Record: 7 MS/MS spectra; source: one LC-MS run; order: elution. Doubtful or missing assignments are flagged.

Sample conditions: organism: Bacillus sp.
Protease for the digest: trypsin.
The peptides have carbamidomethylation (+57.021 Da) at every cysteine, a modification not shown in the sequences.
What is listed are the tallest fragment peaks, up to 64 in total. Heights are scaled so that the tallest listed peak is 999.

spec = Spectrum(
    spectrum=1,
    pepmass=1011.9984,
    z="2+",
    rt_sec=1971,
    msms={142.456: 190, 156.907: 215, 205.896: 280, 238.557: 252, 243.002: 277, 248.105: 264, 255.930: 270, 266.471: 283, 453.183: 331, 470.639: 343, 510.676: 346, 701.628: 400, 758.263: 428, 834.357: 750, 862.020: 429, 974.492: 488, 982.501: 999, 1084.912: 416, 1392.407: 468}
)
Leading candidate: no reliable match
Neutral mass: 2021.982 Da

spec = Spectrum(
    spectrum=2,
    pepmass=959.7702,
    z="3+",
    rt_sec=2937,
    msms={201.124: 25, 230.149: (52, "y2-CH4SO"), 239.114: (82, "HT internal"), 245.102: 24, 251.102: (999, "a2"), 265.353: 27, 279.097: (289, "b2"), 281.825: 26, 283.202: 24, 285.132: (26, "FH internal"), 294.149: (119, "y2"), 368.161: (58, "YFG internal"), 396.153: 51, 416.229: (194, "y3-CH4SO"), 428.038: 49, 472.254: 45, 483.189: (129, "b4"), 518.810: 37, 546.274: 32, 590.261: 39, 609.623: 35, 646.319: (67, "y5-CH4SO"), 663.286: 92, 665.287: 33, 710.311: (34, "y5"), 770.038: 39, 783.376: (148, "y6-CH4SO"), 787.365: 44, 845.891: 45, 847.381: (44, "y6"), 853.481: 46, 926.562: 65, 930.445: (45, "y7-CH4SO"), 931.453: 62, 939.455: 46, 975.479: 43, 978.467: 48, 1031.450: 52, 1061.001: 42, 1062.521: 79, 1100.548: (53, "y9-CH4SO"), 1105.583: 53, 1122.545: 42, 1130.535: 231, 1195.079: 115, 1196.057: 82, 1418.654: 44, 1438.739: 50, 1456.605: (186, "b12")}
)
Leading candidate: DYFGAHTYERTDKEGIFHTEWM[Oxidation]K
Assignment confidence: fairly high
Also possible: none close
Formula: C130H181N33O40S
Share of listed intensity explained: 59%
Neutral mass: 2876.289 Da
Order not fixed by the main ion series: D1-Y2, F3-G4, A5-D12, K13-F17, T19-W21, M22-K23

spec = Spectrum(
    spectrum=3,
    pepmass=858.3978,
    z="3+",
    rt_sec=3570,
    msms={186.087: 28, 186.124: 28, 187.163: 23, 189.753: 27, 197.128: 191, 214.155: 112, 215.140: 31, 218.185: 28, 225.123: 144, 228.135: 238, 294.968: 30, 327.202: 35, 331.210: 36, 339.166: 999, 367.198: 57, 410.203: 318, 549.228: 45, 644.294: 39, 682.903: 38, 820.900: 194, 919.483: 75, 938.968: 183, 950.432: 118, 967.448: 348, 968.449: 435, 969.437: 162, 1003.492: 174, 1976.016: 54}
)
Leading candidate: unidentified
Neutral mass: 2572.172 Da

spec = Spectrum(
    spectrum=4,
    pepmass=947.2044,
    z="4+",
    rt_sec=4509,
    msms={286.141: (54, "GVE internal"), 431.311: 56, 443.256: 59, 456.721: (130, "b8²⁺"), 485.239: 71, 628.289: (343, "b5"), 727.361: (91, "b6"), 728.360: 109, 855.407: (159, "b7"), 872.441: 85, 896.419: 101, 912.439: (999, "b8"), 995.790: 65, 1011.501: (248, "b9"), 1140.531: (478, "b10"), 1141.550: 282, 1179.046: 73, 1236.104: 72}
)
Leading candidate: RPEMNVQGVELLSQYWESVRKYYSEFESGM[Oxidation]K
Assignment confidence: low
Also possible: none close
Neutral mass: 3784.788 Da

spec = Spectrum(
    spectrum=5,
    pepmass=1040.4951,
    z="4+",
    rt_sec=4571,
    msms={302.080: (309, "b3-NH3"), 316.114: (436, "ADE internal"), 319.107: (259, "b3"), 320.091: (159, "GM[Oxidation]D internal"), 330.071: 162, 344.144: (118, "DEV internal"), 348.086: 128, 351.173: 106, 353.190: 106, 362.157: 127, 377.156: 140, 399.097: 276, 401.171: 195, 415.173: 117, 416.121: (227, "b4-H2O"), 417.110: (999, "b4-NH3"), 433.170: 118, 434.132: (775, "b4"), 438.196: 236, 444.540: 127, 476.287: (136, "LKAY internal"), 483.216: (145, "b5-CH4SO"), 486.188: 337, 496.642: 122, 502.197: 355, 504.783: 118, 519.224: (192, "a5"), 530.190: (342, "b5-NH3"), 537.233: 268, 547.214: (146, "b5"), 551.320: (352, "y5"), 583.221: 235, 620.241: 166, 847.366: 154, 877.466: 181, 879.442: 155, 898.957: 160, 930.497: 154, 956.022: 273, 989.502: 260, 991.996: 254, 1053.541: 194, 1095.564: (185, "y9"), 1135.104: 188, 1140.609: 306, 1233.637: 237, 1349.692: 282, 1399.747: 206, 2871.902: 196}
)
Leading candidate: NGM[Oxidation]DLADEVGDETTGDMLLAIHQNIEKHNWMLKAYLG
Assignment confidence: low
Also possible: none close
Neutral mass: 4157.951 Da

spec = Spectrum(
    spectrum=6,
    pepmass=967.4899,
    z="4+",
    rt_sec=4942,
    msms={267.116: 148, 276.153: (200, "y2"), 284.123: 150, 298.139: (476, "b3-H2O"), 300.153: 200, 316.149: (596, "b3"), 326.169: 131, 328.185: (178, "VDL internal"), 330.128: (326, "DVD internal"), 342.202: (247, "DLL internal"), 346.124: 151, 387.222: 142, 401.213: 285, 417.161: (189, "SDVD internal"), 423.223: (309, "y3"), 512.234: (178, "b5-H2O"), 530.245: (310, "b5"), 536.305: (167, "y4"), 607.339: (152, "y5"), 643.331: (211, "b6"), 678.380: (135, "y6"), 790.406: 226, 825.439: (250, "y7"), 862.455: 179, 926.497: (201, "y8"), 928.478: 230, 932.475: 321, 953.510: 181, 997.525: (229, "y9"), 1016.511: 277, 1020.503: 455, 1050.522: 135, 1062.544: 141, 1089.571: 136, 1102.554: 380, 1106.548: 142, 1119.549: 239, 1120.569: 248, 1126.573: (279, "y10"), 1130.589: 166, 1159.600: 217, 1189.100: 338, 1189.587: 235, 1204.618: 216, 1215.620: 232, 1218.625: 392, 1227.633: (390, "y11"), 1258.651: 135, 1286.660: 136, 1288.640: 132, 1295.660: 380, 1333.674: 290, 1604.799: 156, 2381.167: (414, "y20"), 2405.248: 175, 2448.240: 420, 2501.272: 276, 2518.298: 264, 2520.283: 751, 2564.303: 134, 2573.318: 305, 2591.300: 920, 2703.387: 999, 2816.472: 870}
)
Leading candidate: LSDVDLLSSAETAALLEERHM[Oxidation]TQITEATFAALFEK
Assignment confidence: fairly high
Also possible: none close
Formula: C169H272N42O59S
Share of listed intensity explained: 30%
Neutral mass: 3865.930 Da
Order not fixed by the main ion series: L1-D3, V4-D5, L7-L15, L16-I24, E34-K35

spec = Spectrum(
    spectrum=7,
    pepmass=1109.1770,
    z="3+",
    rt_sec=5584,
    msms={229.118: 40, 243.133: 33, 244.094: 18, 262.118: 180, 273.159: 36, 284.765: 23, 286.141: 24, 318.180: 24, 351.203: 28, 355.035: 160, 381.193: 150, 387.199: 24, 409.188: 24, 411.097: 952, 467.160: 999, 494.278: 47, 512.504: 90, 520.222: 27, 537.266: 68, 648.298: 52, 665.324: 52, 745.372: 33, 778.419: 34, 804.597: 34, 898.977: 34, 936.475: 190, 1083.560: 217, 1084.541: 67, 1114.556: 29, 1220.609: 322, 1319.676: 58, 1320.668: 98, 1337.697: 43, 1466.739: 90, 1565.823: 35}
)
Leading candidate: no reliable match
Neutral mass: 3324.509 Da